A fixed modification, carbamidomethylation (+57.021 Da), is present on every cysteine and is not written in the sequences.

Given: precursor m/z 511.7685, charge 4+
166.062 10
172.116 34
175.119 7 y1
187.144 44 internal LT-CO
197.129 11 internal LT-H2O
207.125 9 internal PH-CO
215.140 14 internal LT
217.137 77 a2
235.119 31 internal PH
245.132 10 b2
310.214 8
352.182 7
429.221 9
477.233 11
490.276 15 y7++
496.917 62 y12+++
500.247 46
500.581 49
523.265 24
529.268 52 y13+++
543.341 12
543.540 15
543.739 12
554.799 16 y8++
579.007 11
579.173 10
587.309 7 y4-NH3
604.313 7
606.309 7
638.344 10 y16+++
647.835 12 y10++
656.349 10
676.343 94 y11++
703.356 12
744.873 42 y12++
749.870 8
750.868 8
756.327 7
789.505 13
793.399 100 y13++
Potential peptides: {"MLTLPHGADEVYILRCR": 0.99}
Modifications: only the fixed ones | Chemical formula: C89H146N26O25S2 | Mass error: +2.7 ppm | Share of listed intensity explained: 65% | Bond coverage: 9 of 16 | Protein: Zinc finger protein 644 (ZNF644, Q9H582) | Precursor neutral mass: 2043.045 Da

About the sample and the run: The biological material was derived from Homo sapiens. Conditions of this sample: strain: U2OS; treatment: hydroxyurea; time: 2 h; extract: His10-SUMO-2 conjugate purification (denaturing). The proteins were cleaved with trypsin. Spectra were acquired by HCD fragmentation.